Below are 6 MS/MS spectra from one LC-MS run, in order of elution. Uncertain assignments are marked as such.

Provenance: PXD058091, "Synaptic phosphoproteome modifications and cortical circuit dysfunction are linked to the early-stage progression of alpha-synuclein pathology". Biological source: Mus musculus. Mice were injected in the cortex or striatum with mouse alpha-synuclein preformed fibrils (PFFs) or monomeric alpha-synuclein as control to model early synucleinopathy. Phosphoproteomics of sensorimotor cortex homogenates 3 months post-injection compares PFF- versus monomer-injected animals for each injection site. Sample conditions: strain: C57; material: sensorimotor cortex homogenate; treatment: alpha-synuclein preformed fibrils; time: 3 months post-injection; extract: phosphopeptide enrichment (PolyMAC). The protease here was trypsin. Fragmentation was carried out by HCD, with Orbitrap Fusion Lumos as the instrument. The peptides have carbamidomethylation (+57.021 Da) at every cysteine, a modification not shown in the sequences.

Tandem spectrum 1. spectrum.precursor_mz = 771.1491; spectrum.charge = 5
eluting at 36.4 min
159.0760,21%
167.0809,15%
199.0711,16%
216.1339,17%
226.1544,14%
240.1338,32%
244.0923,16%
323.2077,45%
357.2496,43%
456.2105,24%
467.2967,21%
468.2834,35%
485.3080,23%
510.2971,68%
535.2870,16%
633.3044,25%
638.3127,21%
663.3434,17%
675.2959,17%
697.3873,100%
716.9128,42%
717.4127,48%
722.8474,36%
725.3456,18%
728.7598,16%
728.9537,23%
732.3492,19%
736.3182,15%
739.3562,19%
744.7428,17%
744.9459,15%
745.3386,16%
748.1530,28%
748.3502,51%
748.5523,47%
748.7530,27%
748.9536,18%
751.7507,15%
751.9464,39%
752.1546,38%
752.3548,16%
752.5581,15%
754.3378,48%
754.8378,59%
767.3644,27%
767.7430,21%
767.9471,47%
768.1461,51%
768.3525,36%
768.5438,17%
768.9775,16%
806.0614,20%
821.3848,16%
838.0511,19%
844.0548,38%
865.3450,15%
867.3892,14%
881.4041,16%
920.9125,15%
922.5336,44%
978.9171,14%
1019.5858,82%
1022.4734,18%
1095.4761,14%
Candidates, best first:
1) ES[Phospho]EKS[Phospho]LENETLNKEEDCHSPTSKPPKPDQPLK | 0.35
2) ES[Phospho]EKSLENETLNKEEDCHS[Phospho]PTSKPPKPDQPLK | 0.20
3) ESEKS[Phospho]LENETLNKEEDCHS[Phospho]PTSKPPKPDQPLK | 0.15
4) ES[Phospho]EKSLENET[Phospho]LNKEEDCHSPTSKPPKPDQPLK | 0.10
5) another sequence or form | 0.20
Too few site-determining ions to place the modification firmly.
Identified fragments under the best match:
159.0760,21% = ?
167.0809,15% = ?
199.0711,16% = b2-H3PO4
216.1339,17% = ?
226.1544,14% = ?
240.1338,32% = ?
244.0923,16% = ?
323.2077,45% = internal KPP
357.2496,43% = y3
456.2105,24% = b4-H3PO4
467.2967,21% = y4-H2O
468.2834,35% = y4-NH3
485.3080,23% = y4
510.2971,68% = y9 2+
535.2870,16% = internal PPKPD
633.3044,25% = ?
638.3127,21% = ?
663.3434,17% = internal PPKPDQ
675.2959,17% = ?
697.3873,100% = y6
716.9128,42% = y13 2+
717.4127,48% = y13 2+ 13C
722.8474,36% = ?
725.3456,18% = ?
728.7598,16% = ?
728.9537,23% = ?
732.3492,19% = ?
736.3182,15% = ?
739.3562,19% = ?
744.7428,17% = ?
744.9459,15% = ?
745.3386,16% = y31 5+
748.1530,28% = ?
748.3502,51% = ?
748.5523,47% = ?
748.7530,27% = ?
748.9536,18% = ?
751.7507,15% = ?
751.9464,39% = ?
752.1546,38% = ?
752.3548,16% = ?
752.5581,15% = ?
754.3378,48% = ?
754.8378,59% = ?
767.3644,27% = ?
767.7430,21% = p-NH3 5+
767.9471,47% = p-NH3 5+ 13C
768.1461,51% = p-NH3 5+ 13C2
768.3525,36% = p-NH3 5+ 13C3
768.5438,17% = ?
768.9775,16% = ?
806.0614,20% = ?
821.3848,16% = ?
838.0511,19% = ?
844.0548,38% = ?
865.3450,15% = ?
867.3892,14% = ?
881.4041,16% = ?
920.9125,15% = ?
922.5336,44% = y8
978.9171,14% = ?
1019.5858,82% = y9
1022.4734,18% = ?
1095.4761,14% = ?

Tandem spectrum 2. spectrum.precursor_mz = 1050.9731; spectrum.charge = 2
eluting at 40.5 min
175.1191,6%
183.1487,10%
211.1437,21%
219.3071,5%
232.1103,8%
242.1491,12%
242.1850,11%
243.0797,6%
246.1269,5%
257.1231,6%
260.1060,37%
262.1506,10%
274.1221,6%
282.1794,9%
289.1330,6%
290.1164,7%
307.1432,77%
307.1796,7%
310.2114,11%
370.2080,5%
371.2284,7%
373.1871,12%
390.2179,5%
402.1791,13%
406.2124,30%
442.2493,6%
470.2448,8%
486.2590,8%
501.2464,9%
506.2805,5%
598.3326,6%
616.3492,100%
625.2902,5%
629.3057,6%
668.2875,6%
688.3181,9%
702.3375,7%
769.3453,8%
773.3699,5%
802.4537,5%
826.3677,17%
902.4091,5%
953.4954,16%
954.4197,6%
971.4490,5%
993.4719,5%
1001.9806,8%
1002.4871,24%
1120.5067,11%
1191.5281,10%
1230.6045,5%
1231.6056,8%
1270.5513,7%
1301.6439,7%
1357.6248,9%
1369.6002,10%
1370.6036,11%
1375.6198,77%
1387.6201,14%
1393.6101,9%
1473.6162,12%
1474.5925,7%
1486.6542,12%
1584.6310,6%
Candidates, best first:
1) LKEDSEAES[Phospho]TESVPLVCK | 0.65
2) LKEDSEAEST[Phospho]ESVPLVCK | 0.30
Too few site-determining ions to place the modification firmly.
Source protein: Metabotropic glycine receptor (Gpr158, Q8C419)
Protein's organism: Mus musculus
Identified fragments under the best match:
175.1191,6% = ?
183.1487,10% = ?
211.1437,21% = ?
219.3071,5% = ?
232.1103,8% = ?
242.1491,12% = ?
242.1850,11% = b2
243.0797,6% = ?
246.1269,5% = ?
257.1231,6% = ?
260.1060,37% = ?
262.1506,10% = ?
274.1221,6% = ?
282.1794,9% = ?
289.1330,6% = y2-H2O
290.1164,7% = y2-NH3
307.1432,77% = y2
307.1796,7% = ?
310.2114,11% = internal VPL
370.2080,5% = ?
371.2284,7% = b3
373.1871,12% = ?
390.2179,5% = ?
402.1791,13% = ?
406.2124,30% = y3
442.2493,6% = ?
470.2448,8% = internal PLVC
486.2590,8% = b4
501.2464,9% = ?
506.2805,5% = ?
598.3326,6% = ?
616.3492,100% = y5
625.2902,5% = ?
629.3057,6% = ?
668.2875,6% = ?
688.3181,9% = ?
702.3375,7% = b6
769.3453,8% = ?
773.3699,5% = b7
802.4537,5% = y7
826.3677,17% = ?
902.4091,5% = b8
953.4954,16% = ?
954.4197,6% = ?
971.4490,5% = ?
993.4719,5% = ?
1001.9806,8% = p-H3PO4 2+
1002.4871,24% = ?
1120.5067,11% = ?
1191.5281,10% = ?
1230.6045,5% = y11-H3PO4
1231.6056,8% = y11-H3PO4 13C
1270.5513,7% = ?
1301.6439,7% = y12-H3PO4
1357.6248,9% = ?
1369.6002,10% = ?
1370.6036,11% = ?
1375.6198,77% = ?
1387.6201,14% = b13-H3PO4
1393.6101,9% = ?
1473.6162,12% = ?
1474.5925,7% = ?
1486.6542,12% = ?
1584.6310,6% = ?

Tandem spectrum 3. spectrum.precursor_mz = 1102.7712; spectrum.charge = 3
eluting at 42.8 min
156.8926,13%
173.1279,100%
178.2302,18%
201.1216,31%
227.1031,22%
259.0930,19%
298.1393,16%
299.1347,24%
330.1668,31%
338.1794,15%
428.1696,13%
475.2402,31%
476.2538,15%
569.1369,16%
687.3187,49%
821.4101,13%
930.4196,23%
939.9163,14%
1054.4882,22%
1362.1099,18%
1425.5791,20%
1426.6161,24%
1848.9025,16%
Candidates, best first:
1) TVEEPSNPEASSSTSVT[Phospho]PDVS[Phospho]DNEPDHYR | 0.10
2) TVEEPS[Phospho]NPEASSSTSVTPDVS[Phospho]DNEPDHYR | 0.05
3) TVEEPSNPEASSSTS[Phospho]VTPDVS[Phospho]DNEPDHYR | 0.05
4) TVEEPS[Phospho]NPEASSSTSVT[Phospho]PDVSDNEPDHYR | 0.05
5) another sequence or form | 0.75
Too few site-determining ions to place the modification firmly.
Identified fragments under the best match:
156.8926,13% = ?
173.1279,100% = a2
178.2302,18% = ?
201.1216,31% = b2
227.1031,22% = internal EP
259.0930,19% = internal EE
298.1393,16% = internal PEA
299.1347,24% = internal PSN
330.1668,31% = b3
338.1794,15% = y2
428.1696,13% = ?
475.2402,31% = y3
476.2538,15% = ?
569.1369,16% = ?
687.3187,49% = y5
821.4101,13% = ?
930.4196,23% = y7
939.9163,14% = ?
1054.4882,22% = b10
1362.1099,18% = ?
1425.5791,20% = y12-H3PO4
1426.6161,24% = ?
1848.9025,16% = ?

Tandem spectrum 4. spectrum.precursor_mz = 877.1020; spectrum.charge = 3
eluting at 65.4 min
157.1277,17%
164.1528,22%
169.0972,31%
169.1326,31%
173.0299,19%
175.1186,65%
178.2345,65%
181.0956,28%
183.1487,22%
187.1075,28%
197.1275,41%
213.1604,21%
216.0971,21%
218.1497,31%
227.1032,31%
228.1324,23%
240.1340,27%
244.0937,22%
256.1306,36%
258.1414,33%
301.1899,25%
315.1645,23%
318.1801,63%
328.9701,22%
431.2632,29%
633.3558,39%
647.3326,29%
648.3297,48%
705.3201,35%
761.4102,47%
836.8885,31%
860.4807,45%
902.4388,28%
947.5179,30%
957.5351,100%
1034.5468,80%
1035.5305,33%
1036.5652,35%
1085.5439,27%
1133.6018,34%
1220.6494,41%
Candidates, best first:
1) RLQLGSS[Phospho]LDSSNASVSSNLSLASQK | 0.35
2) RLQLGS[Phospho]SLDSSNASVSSNLSLASQK | 0.30
3) RLQLGSSLDS[Phospho]SNASVSSNLSLASQK | 0.15
4) RLQLGSSLDSS[Phospho]NASVSSNLSLASQK | 0.05
Too few site-determining ions to place the modification firmly.
Source protein: Calcium/calmodulin-dependent protein kinase type 1D (Camk1d, Q8BW96)
Protein's organism: Mus musculus
Identified fragments under the best match:
157.1277,17% = ?
164.1528,22% = ?
169.0972,31% = ?
169.1326,31% = ?
173.0299,19% = ?
175.1186,65% = ?
178.2345,65% = ?
181.0956,28% = ?
183.1487,22% = ?
187.1075,28% = ?
197.1275,41% = ?
213.1604,21% = ?
216.0971,21% = ?
218.1497,31% = ?
227.1032,31% = ?
228.1324,23% = ?
240.1340,27% = ?
244.0937,22% = ?
256.1306,36% = ?
258.1414,33% = y2-NH3
301.1899,25% = ?
315.1645,23% = internal SNL
318.1801,63% = ?
328.9701,22% = ?
431.2632,29% = ?
633.3558,39% = y6
647.3326,29% = ?
648.3297,48% = ?
705.3201,35% = b13 2+
761.4102,47% = ?
836.8885,31% = ?
860.4807,45% = y8
902.4388,28% = ?
947.5179,30% = y9
957.5351,100% = ?
1034.5468,80% = y10
1035.5305,33% = ?
1036.5652,35% = ?
1085.5439,27% = b22-H3PO4 2+
1133.6018,34% = y11
1220.6494,41% = y12

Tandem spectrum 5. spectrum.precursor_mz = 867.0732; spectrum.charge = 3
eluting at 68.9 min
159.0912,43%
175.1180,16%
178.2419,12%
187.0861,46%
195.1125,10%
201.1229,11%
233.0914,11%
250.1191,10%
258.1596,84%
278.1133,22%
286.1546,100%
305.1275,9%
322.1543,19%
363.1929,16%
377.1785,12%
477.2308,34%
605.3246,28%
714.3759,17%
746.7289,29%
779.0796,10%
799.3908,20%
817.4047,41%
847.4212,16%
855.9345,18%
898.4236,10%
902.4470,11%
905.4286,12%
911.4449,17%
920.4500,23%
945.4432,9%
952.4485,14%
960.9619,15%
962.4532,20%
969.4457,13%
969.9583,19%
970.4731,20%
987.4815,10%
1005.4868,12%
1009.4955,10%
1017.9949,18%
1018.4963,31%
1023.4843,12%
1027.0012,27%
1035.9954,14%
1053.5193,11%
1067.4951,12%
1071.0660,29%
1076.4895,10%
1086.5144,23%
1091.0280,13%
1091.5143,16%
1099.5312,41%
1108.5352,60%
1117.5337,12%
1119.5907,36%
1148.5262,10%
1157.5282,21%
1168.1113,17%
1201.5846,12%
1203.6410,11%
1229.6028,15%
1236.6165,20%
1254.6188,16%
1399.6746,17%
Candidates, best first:
1) VWYNVENWRPAVTS[Phospho]PDKNSEK | 0.95
Cleavages seen: 7 of 20
Source protein: DmX-like protein 1 (Dmxl1, Q6PNC0)
Protein's organism: Mus musculus
Residues the ladder does not order: V1-W2, Y3-V5, E6-N7, W8-S14, P15-D16, S19-K21
Identified fragments:
159.0912,43% = immonium W
175.1180,16% = ?
178.2419,12% = ?
187.0861,46% = ?
195.1125,10% = ?
201.1229,11% = internal VT
233.0914,11% = ?
250.1191,10% = internal YN-CO
258.1596,84% = a2
278.1133,22% = internal YN
286.1546,100% = b2
305.1275,9% = ?
322.1543,19% = ?
363.1929,16% = y3
377.1785,12% = ?
477.2308,34% = y4
605.3246,28% = y5
714.3759,17% = ?
746.7289,29% = ?
779.0796,10% = ?
799.3908,20% = y7-H2O
817.4047,41% = y7
847.4212,16% = ?
855.9345,18% = y15-H3PO4 2+
898.4236,10% = ?
902.4470,11% = ?
905.4286,12% = b7
911.4449,17% = ?
920.4500,23% = y16-H3PO4 2+
945.4432,9% = ?
952.4485,14% = ?
960.9619,15% = ?
962.4532,20% = ?
969.4457,13% = y16 2+
969.9583,19% = ?
970.4731,20% = ?
987.4815,10% = y9-H3PO4
1005.4868,12% = ?
1009.4955,10% = ?
1017.9949,18% = ?
1018.4963,31% = ?
1023.4843,12% = ?
1027.0012,27% = y18-H3PO4 2+
1035.9954,14% = ?
1053.5193,11% = ?
1067.4951,12% = y18-NH3 2+
1071.0660,29% = ?
1076.4895,10% = ?
1086.5144,23% = ?
1091.0280,13% = ?
1091.5143,16% = ?
1099.5312,41% = ?
1108.5352,60% = y19-H3PO4 2+
1117.5337,12% = ?
1119.5907,36% = ?
1148.5262,10% = y19-H2O 2+
1157.5282,21% = y19 2+
1168.1113,17% = ?
1201.5846,12% = y20-H3PO4 2+
1203.6410,11% = ?
1229.6028,15% = b9-H2O
1236.6165,20% = ?
1254.6188,16% = y12-H3PO4
1399.6746,17% = ?

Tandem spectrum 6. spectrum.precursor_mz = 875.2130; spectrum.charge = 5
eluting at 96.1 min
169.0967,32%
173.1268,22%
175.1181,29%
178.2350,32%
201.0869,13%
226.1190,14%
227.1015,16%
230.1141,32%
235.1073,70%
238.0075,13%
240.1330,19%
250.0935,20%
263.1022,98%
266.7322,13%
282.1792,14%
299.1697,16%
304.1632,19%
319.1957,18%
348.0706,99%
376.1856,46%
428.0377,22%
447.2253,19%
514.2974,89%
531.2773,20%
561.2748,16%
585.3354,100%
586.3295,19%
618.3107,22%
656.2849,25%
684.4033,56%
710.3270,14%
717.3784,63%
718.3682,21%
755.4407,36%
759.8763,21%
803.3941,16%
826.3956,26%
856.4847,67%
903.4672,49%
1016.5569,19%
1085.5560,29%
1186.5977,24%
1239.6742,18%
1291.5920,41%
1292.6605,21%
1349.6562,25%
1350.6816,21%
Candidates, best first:
1) TQEPAEPQKDELLGFTDQSFS[Phospho]PEDAESLSVLSVVSPDTAK | 0.25
2) TQEPAEPQKDELLGFTDQSFSPEDAESLS[Phospho]VLSVVSPDTAK | 0.15
3) TQEPAEPQKDELLGFTDQSFSPEDAES[Phospho]LSVLSVVSPDTAK | 0.10
4) TQEPAEPQKDELLGFTDQS[Phospho]FSPEDAESLSVLSVVSPDTAK | 0.05
5) another sequence or form | 0.45
Too few site-determining ions to place the modification firmly.
Identified fragments under the best match:
169.0967,32% = ?
173.1268,22% = ?
175.1181,29% = ?
178.2350,32% = ?
201.0869,13% = ?
226.1190,14% = ?
227.1015,16% = ?
230.1141,32% = b2
235.1073,70% = ?
238.0075,13% = ?
240.1330,19% = ?
250.0935,20% = ?
263.1022,98% = ?
266.7322,13% = ?
282.1792,14% = ?
299.1697,16% = ?
304.1632,19% = ?
319.1957,18% = y3
348.0706,99% = ?
376.1856,46% = ?
428.0377,22% = ?
447.2253,19% = ?
514.2974,89% = ?
531.2773,20% = y5
561.2748,16% = ?
585.3354,100% = ?
586.3295,19% = ?
618.3107,22% = y6
656.2849,25% = b6
684.4033,56% = ?
710.3270,14% = ?
717.3784,63% = y7
718.3682,21% = ?
755.4407,36% = ?
759.8763,21% = b14-H2O 2+
803.3941,16% = ?
826.3956,26% = ?
856.4847,67% = ?
903.4672,49% = y9
1016.5569,19% = y10
1085.5560,29% = ?
1186.5977,24% = ?
1239.6742,18% = ?
1291.5920,41% = ?
1292.6605,21% = ?
1349.6562,25% = ?
1350.6816,21% = ?